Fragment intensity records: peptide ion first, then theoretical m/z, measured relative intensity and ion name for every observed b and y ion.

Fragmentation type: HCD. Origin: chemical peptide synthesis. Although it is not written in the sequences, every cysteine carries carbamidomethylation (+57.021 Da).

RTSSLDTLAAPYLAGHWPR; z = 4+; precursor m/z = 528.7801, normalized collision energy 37
	[548.788, 100%] y9^2
	[660.331, 94%] b6
	[723.369, 79%] y6
	[761.379, 69%] b7
	[652.331, 52%] y5
	[836.453, 52%] y7
	[175.119, 34%] y1
	[545.304, 33%] b5
	[999.516, 32%] y8
	[432.220, 31%] b4
	[272.172, 23%] y2
	[458.251, 23%] y3
	[1096.569, 23%] y9
	[500.262, 21%] y8^2
	[584.307, 20%] y10^2
	[418.730, 15%] y7^2
	[366.194, 12%] y9^3
	[595.310, 12%] y4
	[362.188, 11%] y6^2
	[874.463, 10%] b8
	[619.825, 8%] y11^2
	[381.193, 5%] b7^2
	[199.108, 2%] y4^3

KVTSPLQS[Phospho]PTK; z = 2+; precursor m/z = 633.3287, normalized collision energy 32
	[1038.487, 100%] y9
	[850.407, 64%] y7
	[345.213, 45%] y3
	[569.281, 43%] y10^2
	[1137.555, 36%] y10
	[228.171, 30%] b2
	[147.113, 25%] y1
	[937.439, 23%] y8
	[416.250, 16%] b4
	[329.218, 14%] b3
	[512.212, 9%] y4

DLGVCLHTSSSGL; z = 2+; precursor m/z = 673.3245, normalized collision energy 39
	[229.118, 100%] b2
	[286.140, 100%] b3
	[132.102, 49%] y1
	[189.123, 46%] y2
	[688.326, 26%] y7
	[961.441, 13%] y9
	[276.155, 8%] y3
	[385.208, 7%] b4
	[795.382, 6%] b7
	[1117.531, 6%] y11
	[545.239, 5%] b5
	[801.410, 5%] y8
	[896.429, 4%] b8
	[363.187, 3%] y4
	[551.267, 3%] y6
	[658.323, 3%] b6
	[559.269, 2%] y11^2

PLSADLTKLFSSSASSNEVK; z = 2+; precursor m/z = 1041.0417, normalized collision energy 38
	[484.240, 100%] b5
	[211.144, 98%] b2
	[298.176, 60%] b3
	[147.113, 44%] y1
	[1142.532, 40%] y11
	[995.464, 38%] y10
	[246.181, 37%] y2
	[663.331, 31%] y6
	[1255.616, 30%] y12
	[489.267, 28%] y4
	[576.299, 17%] y5
	[908.432, 15%] y9
	[597.324, 14%] b6
	[939.551, 14%] b9
	[821.400, 11%] y8
	[369.213, 9%] b4
	[375.224, 9%] y3
	[826.467, 9%] b8

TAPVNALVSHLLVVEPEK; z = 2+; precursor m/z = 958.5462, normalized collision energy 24
	[872.504, 100%] y16^2
	[373.208, 34%] y3
	[1150.647, 19%] y10
	[502.251, 17%] y4
	[1249.715, 13%] y11
	[1543.884, 11%] b15
	[601.319, 10%] y5
	[1362.799, 9%] y12
	[1414.842, 8%] b14
	[700.388, 7%] y6
	[774.443, 7%] y14^2
	[1063.615, 7%] y9
	[554.293, 6%] b6
	[1315.773, 6%] b13
	[813.472, 5%] y7
	[1216.705, 5%] b12
	[1547.879, 5%] y14
	[667.377, 4%] b7
	[908.022, 4%] y17^2
	[926.556, 4%] y8
	[1103.621, 4%] b11
	[1433.836, 4%] y13
	[270.145, 3%] b3
	[369.213, 3%] b4
	[766.446, 3%] b8
	[147.113, 2%] y1
	[990.537, 2%] b10
	[173.092, 1%] b2
	[483.256, 1%] b5

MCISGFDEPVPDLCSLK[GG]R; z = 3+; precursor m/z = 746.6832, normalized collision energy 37
	[1102.567, 100%] y8
	[890.488, 47%] y6
	[292.078, 38%] b2
	[777.404, 31%] y5
	[1005.515, 25%] y7
	[617.373, 23%] y4
	[551.787, 19%] y8^2
	[1298.688, 15%] y10
	[175.119, 14%] y1
	[405.162, 10%] b3
	[811.311, 8%] b7
	[492.194, 7%] b4
	[940.354, 7%] b8
	[417.257, 6%] y2
	[530.341, 6%] y3
	[696.284, 4%] b6
	[549.216, 3%] b5
	[1201.636, 3%] y9
	[389.205, 1%] y5^2
	[445.747, 1%] y6^2
	[1427.731, 1%] y11
	[1542.758, 1%] y12

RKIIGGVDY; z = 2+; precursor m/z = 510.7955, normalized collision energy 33
	[420.259, 100%] b8^2
	[297.108, 78%] y2
	[182.081, 77%] y1
	[839.510, 68%] b8
	[724.483, 59%] b7
	[625.414, 50%] b6
	[511.371, 29%] b4
	[398.287, 15%] b3
	[568.393, 15%] b5
	[362.745, 12%] b7^2
	[285.203, 5%] b2
	[313.211, 5%] b6^2
	[396.177, 2%] y3
	[256.189, 1%] b4^2
	[284.700, 1%] b5^2
	[510.219, 1%] y5
	[623.304, 1%] y6

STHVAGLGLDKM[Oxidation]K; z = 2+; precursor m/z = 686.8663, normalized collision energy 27
	[948.518, 100%] y9
	[592.826, 90%] y11^2
	[326.146, 80%] b3
	[425.214, 70%] b4
	[496.251, 50%] b5
	[877.481, 40%] y8
	[1047.587, 40%] y10
	[422.243, 30%] y3
	[707.376, 30%] y6
	[294.148, 20%] y2
	[666.357, 20%] b7
	[951.489, 20%] b10
	[553.273, 10%] b6
	[643.350, 10%] y12^2
	[1079.584, 10%] b11

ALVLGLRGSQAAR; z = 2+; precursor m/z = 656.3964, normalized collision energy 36
	[185.128, 100%] b2
	[175.119, 92%] y1
	[284.197, 73%] b3
	[589.305, 49%] y6
	[1137.674, 29%] b12
	[995.600, 15%] b10
	[514.802, 14%] y10^2
	[1066.637, 14%] b11
	[564.336, 11%] y11^2
	[723.488, 11%] b7
	[454.302, 10%] b5
	[532.284, 8%] y5
	[246.156, 7%] y2
	[397.281, 7%] b4
	[458.260, 5%] y9^2
	[915.512, 5%] y9
	[317.193, 3%] y3
	[429.749, 3%] y8^2
	[620.878, 3%] y12^2
	[867.541, 3%] b9
	[1028.596, 3%] y10
	[745.406, 1%] y7

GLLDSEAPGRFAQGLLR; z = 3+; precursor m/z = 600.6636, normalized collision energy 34
	[758.897, 100%] y14^2
	[701.383, 79%] y13^2
	[815.439, 50%] y15^2
	[593.346, 44%] y11^2
	[557.828, 35%] y10^2
	[657.867, 17%] y12^2
	[171.113, 14%] b2
	[175.119, 8%] y1
	[284.197, 3%] b3
	[804.473, 3%] y7
	[509.301, 2%] y9^2
	[586.367, 2%] y5
	[399.224, 1%] b4
	[458.309, 1%] y4
	[657.404, 1%] y6
	[1342.675, 1%] b13

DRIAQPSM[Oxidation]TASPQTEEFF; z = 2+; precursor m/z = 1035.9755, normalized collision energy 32
	[584.315, 100%] b5
	[1174.552, 70%] b11
	[313.155, 24%] y2
	[1087.520, 24%] b10
	[897.399, 21%] y7
	[166.086, 14%] y1
	[672.288, 11%] y5
	[915.435, 10%] b8
	[272.135, 7%] b2
	[385.219, 6%] b3
	[768.400, 6%] b7
	[1016.483, 6%] b9
	[1399.663, 6%] b13
	[750.859, 5%] b14^2
	[681.368, 4%] b6
	[442.197, 3%] y3
	[587.780, 3%] b11^2
	[700.335, 3%] b13^2
	[984.431, 3%] y8
	[508.745, 2%] b9^2
	[815.380, 2%] b15^2
	[879.902, 2%] b16^2
	[953.436, 1%] b17^2
	[1487.636, 1%] y13

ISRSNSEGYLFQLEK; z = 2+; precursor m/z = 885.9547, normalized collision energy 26
	[1107.543, 100%] b10
	[1254.611, 79%] b11
	[389.239, 72%] y3
	[1382.670, 60%] b12
	[994.459, 58%] b9
	[664.366, 55%] y5
	[147.113, 49%] y1
	[774.374, 48%] b7
	[691.839, 47%] b12^2
	[517.298, 46%] y4
	[276.155, 38%] y2
	[748.381, 37%] b13^2
	[812.902, 37%] b14^2
	[1495.754, 35%] b13
	[997.535, 32%] y8
	[1624.797, 27%] b14
	[554.275, 25%] b10^2
	[777.451, 25%] y6
	[627.809, 18%] b11^2
	[831.396, 15%] b8
	[829.413, 14%] y14^2
	[357.224, 8%] b3
	[785.897, 7%] y13^2
	[940.514, 7%] y7
	[645.331, 6%] b6
	[1414.685, 6%] y12

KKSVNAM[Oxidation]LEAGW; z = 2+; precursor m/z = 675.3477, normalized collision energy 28
	[262.119, 100%] y2
	[205.097, 82%] y1
	[544.792, 39%] b10^2
	[573.303, 34%] b11^2
	[1017.540, 33%] b9
	[1088.577, 30%] b10
	[333.156, 28%] y3
	[509.273, 28%] b9^2
	[1145.598, 23%] b11
	[888.497, 14%] b8
	[628.378, 11%] b6
	[775.413, 11%] b7
	[443.298, 10%] b4
	[257.197, 9%] b2
	[462.198, 9%] y4
	[557.341, 8%] b5
	[388.210, 7%] b7^2
	[444.752, 7%] b8^2
	[575.282, 6%] y5
	[722.318, 4%] y6
	[344.229, 2%] b3
	[793.355, 2%] y7
	[1221.593, 2%] y11
	[907.398, 1%] y8